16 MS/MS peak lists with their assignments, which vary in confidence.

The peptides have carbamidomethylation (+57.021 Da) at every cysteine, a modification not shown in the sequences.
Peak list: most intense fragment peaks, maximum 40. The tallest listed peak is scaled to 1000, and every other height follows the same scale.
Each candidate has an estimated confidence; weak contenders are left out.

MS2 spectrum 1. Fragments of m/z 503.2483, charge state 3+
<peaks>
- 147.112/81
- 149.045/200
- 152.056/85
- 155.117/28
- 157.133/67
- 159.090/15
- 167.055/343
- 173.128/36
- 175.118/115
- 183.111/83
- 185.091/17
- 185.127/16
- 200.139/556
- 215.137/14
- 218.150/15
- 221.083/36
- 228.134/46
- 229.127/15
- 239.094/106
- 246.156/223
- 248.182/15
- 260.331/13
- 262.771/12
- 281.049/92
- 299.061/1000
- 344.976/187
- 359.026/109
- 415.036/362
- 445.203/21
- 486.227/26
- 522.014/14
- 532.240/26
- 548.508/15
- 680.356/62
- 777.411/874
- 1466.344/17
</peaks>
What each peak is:
147.112	y1+
218.150	y2+
185.127	b2+
532.240	b5+
200.139	y2-H2O+
157.133	a2+
Match: ALESMQASLETEAK
Estimated confidence: fairly confident
Calculated monoisotopic mass: 1506.7236 Da
Intensity explained: 15%
Protein: Myosin-4 (unc-54, P02566)
Protein positions: 1602-1615

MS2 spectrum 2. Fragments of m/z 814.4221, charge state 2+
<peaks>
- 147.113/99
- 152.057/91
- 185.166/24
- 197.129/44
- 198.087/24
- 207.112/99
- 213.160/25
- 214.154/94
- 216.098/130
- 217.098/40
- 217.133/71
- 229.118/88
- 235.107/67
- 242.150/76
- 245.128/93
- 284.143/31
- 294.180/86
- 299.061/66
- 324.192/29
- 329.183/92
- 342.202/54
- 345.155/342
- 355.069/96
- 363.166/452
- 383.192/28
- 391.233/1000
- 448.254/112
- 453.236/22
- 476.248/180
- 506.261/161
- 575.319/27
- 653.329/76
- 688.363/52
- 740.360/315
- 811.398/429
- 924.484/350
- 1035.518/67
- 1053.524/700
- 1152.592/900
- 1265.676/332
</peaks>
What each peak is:
147.113	y1+
294.180	y2+
391.233	y3+
506.261	y4+
653.329	y5+
740.360	y6+
811.398	y7+
924.484	y8+
1053.524	y9+
1152.592	y10+
1265.676	y11+
235.107	b2+
363.166	b3+
476.248	b4+
575.319	b5+
1035.518	y9-H2O+
688.363	y12-H2O++
217.098	b2-H2O+
345.155	b3-H2O+
207.112	a2+
448.254	a4+
185.166	IV-CO internal
198.087	SQ-H2O internal
213.160	IV internal
214.154	QI-CO internal
216.098	SQ internal
217.133	PF-CO internal
229.118	VE internal
242.150	QI internal
245.128	PF internal
324.192	IVE-H2O internal
329.183	SQI internal
342.202	IVE internal
Match: FSQIVELASFDPFK
Estimated confidence: confident
Calculated monoisotopic mass: 1626.8294 Da
Intensity explained: 95%
Protein: Nucleolar protein 56 (nol-56, Q21276)
Protein positions: 44-57

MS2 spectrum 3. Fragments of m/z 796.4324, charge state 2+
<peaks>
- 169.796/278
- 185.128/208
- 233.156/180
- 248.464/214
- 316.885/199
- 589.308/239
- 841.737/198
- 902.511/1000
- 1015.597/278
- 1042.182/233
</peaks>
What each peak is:
589.308	y5+
902.511	y8+
1015.597	y9+
185.128	b2+
Match: IANDYIVTLVDDLK
Estimated confidence: fairly confident
Calculated monoisotopic mass: 1590.8505 Da
Intensity explained: 57%
Protein: Uncharacterized helicase C28H8.3 (C28H8.3, Q09475)
Protein positions: 1126-1139

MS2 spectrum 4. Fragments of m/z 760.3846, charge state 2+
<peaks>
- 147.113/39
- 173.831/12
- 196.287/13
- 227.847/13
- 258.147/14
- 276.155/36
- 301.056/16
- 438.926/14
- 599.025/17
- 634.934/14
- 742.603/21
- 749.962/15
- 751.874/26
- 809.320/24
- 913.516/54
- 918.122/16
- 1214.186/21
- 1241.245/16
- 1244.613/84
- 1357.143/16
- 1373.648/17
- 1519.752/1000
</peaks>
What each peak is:
147.113	y1+
276.155	y2+
809.320	y7+
913.516	b9+
1244.613	b12+
1373.648	b13+
258.147	y2-H2O+
751.874	precursor-NH3++
1519.752	precursor+
Match: RGAVTLISDSEDEK
Estimated confidence: fairly confident
Calculated monoisotopic mass: 1518.7526 Da
Intensity explained: 86%
Protein: Transcriptional regulator ATRX homolog (xnp-1, Q9U7E0)
Protein positions: 308-321

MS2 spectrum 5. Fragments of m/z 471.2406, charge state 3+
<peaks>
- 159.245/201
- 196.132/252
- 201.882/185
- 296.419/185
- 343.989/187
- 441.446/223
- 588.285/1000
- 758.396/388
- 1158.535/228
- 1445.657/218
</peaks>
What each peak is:
588.285	y4+
758.396	y6+
Match: GHSGTLTGIEFHR
Estimated confidence: tentative

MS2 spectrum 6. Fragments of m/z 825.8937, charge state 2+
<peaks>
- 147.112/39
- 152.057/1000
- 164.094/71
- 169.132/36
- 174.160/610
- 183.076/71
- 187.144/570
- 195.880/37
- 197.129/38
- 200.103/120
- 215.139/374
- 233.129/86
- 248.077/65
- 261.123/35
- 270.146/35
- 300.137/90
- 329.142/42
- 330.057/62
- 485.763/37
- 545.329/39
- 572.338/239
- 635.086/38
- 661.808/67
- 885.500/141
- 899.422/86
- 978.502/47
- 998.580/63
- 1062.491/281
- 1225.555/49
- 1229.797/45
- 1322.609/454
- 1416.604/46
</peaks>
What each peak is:
147.112	y1+
899.422	y7+
1062.491	y8+
1225.555	y9+
1322.609	y10+
661.808	y10++
215.139	b2+
197.129	b2-H2O+
187.144	a2+
Match: TLNPYYNESFQFK
Estimated confidence: confident
Calculated monoisotopic mass: 1649.7726 Da
Intensity explained: 39%
Protein: Synaptotagmin 2 (snt-2, K8FE10)
Protein positions: 278-290

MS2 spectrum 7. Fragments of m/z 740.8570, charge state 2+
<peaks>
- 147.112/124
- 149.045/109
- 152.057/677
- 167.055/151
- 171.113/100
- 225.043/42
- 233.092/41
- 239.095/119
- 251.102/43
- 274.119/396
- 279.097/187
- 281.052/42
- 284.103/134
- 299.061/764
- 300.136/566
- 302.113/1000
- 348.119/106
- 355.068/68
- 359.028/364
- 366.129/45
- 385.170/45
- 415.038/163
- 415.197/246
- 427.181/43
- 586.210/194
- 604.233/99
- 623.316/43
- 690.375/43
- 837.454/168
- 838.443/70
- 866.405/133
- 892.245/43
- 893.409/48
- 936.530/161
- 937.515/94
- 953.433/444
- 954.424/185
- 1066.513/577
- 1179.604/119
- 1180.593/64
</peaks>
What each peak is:
147.112	y1+
623.316	y5+
866.405	y7+
953.433	y8+
1066.513	y9+
1179.604	y10+
302.113	b2+
415.197	b3+
284.103	b2-H2O+
954.424	b8-H2O+
274.119	a2+
Match: DWILSNENSQFK
Estimated confidence: confident
Calculated monoisotopic mass: 1479.6994 Da
Intensity explained: 42%
Protein: Transmembrane protein (CELE_W05F2.3, Q9TYT8)
Protein positions: 143-154

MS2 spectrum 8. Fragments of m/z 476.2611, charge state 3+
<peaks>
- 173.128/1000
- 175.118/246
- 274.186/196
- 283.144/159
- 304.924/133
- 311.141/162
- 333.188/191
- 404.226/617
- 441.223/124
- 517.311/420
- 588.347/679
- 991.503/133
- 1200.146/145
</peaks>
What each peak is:
175.118	y1+
333.188	y3+
404.226	y4+
517.311	y5+
588.347	y6+
173.128	a2+
283.144	YF-CO internal
311.141	YF internal
Match: SIYFNTLALAGTR
Estimated confidence: fairly confident
Calculated monoisotopic mass: 1425.7616 Da
Intensity explained: 83%
Protein: Vitellogenin-6 (vit-6, P18948)
Protein positions: 410-422

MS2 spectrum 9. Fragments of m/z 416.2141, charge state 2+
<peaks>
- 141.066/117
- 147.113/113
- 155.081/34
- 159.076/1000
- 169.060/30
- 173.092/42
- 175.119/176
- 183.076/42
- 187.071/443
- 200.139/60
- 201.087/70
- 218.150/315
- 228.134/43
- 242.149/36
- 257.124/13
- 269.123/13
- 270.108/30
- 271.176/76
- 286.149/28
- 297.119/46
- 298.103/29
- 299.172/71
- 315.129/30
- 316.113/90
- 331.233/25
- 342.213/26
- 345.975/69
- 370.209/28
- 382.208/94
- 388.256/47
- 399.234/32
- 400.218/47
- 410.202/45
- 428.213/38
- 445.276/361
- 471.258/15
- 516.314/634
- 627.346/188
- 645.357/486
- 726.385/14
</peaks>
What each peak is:
147.113	y1+
218.150	y2+
331.233	y3+
388.256	y4+
445.276	y5+
516.314	y6+
645.357	y7+
187.071	b2+
316.113	b3+
200.139	y2-H2O+
627.346	y7-H2O+
169.060	b2-H2O+
298.103	b3-H2O+
159.076	a2+
173.092	AE-CO internal
183.076	AE-H2O internal
201.087	AE internal
228.134	GGI internal
242.149	GIA internal
299.172	AGGI internal
315.129	EAGG internal
Match: DAEAGGIAK
Estimated confidence: confident
Calculated monoisotopic mass: 830.4134 Da
Intensity explained: 82%
Protein: Probable methylcrotonoyl-CoA carboxylase beta chain, mitochondrial (mccc-2, P34385)
Protein positions: 457-465

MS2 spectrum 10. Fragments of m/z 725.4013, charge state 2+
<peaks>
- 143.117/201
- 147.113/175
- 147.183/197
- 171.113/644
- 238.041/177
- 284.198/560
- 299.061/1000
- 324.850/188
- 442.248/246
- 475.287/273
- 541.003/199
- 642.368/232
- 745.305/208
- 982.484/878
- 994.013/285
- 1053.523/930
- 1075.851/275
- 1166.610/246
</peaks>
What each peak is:
147.113	y1+
475.287	y4+
982.484	y8+
1053.523	y9+
1166.610	y10+
171.113	b2+
284.198	b3+
143.117	a2+
Match: VALLASQYESQIK
Estimated confidence: confident
Calculated monoisotopic mass: 1448.7875 Da
Intensity explained: 56%
Protein: Serine/threonine-protein kinase SULU (kin-18, P46549)
Protein positions: 841-853

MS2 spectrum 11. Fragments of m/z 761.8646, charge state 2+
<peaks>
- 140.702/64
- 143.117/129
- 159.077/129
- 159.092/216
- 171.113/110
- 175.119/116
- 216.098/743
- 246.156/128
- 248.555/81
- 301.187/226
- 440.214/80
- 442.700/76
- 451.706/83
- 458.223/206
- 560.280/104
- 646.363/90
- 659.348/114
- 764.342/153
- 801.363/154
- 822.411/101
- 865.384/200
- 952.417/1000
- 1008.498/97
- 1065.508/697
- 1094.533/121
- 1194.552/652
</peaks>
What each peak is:
764.342	y7+
865.384	y8+
952.417	y9+
1065.508	y10+
1194.552	y11+
159.077	b2+
216.098	b3+
458.223	b5+
440.214	b5-H2O+
143.117	GL-CO internal
171.113	GL internal
Match: SAGLELSTTSDENAK
Estimated confidence: confident
Calculated monoisotopic mass: 1521.7158 Da
Intensity explained: 70%

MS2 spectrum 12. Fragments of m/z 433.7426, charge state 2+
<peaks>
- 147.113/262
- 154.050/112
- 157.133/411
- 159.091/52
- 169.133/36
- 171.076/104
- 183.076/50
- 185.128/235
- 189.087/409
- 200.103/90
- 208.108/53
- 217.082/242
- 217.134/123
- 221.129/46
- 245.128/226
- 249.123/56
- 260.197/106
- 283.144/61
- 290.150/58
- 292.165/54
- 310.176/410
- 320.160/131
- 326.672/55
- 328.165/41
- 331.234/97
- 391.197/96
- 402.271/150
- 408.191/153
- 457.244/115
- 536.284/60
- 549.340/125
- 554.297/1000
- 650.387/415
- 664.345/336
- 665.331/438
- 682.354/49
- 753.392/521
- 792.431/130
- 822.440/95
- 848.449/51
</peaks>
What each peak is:
147.113	y1+
310.176	y2+
457.244	y3+
554.297	y4+
682.354	y5+
753.392	y6+
185.128	b2+
292.165	y2-H2O+
536.284	y4-H2O+
665.331	y5-NH3+
157.133	a2+
200.103	AQ internal
217.134	PF-CO internal
245.128	PF internal
408.191	PFY internal
Match: IAQPFYK
Estimated confidence: confident
Calculated monoisotopic mass: 865.4698 Da
Intensity explained: 57%
Protein: Importin N-terminal domain-containing protein (xpo-1, Q23089)
Protein positions: 921-927

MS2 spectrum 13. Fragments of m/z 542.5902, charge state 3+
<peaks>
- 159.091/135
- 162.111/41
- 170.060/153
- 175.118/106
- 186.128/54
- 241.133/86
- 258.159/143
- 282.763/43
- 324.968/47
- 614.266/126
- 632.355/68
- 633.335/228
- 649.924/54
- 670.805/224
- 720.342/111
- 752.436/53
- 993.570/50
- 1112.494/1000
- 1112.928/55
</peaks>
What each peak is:
175.118	y1+
1112.494	y9+
614.266	y10++
670.805	y11++
720.342	y12++
258.159	a2+
159.091	immonium W
Match: WVIDSRDDYATER
Estimated confidence: fairly confident
Calculated monoisotopic mass: 1624.7481 Da
Intensity explained: 66%

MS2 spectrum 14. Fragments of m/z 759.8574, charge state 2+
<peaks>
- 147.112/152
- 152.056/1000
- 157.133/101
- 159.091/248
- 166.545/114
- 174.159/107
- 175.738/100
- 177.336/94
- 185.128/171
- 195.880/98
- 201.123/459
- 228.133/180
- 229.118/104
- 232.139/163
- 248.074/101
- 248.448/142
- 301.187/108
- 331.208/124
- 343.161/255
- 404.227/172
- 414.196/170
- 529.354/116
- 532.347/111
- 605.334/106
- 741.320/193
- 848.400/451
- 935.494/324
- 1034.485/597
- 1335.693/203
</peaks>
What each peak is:
147.112	y1+
848.400	y8+
1034.485	y9+
229.118	b2+
343.161	b3+
414.196	b4+
201.123	a2+
159.091	immonium W
Match: DINAAWAGLEDSEK
Estimated confidence: fairly confident
Calculated monoisotopic mass: 1517.6998 Da
Intensity explained: 39%
Protein: Alpha-actinin, sarcomeric (atn-1, Q23158)
Protein positions: 394-407

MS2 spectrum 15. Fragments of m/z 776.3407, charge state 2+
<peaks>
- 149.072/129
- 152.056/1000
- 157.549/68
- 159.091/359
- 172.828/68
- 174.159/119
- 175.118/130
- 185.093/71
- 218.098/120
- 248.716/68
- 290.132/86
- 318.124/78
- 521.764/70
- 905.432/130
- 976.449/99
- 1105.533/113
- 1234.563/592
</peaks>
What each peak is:
175.118	y1+
905.432	y8+
1105.533	y10+
1234.563	y11+
318.124	b2+
290.132	a2+
159.091	immonium W
Match: WMEEAQSLDTADR
Estimated confidence: fairly confident
Calculated monoisotopic mass: 1550.6671 Da
Intensity explained: 45%
Protein: N-alpha-acetyltransferase 16, NatA auxiliary subunit (hpo-29, Q8WTL6)
Protein positions: 439-451

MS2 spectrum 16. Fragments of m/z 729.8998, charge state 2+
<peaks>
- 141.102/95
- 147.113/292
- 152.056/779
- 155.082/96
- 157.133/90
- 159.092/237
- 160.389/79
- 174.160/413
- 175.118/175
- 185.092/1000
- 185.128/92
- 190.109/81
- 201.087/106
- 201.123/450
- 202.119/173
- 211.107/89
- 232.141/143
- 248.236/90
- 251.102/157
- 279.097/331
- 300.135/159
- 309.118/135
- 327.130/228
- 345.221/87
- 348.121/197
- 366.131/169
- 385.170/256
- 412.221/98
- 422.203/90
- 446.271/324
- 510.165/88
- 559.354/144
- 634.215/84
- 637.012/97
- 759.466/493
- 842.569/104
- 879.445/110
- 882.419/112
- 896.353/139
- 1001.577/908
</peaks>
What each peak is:
175.118	y1+
232.141	y2+
345.221	y3+
446.271	y4+
559.354	y5+
759.466	y7+
1001.577	y9+
201.087	b2+
327.130	b4-H2O+
882.419	b9-H2O+
Match: EAGSINQSLLTLGR
Estimated confidence: confident
Calculated monoisotopic mass: 1457.7838 Da
Intensity explained: 30%
Protein: Kinesin-like protein (bmk-1, G5ECF4)
Protein positions: 275-288

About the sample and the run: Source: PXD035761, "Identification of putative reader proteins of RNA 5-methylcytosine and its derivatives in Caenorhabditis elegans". The specimen is from Caenorhabditis elegans. Proteolytic enzyme: trypsin. Run on Q Exactive. Note that fragments of known charge are reported as if singly charged.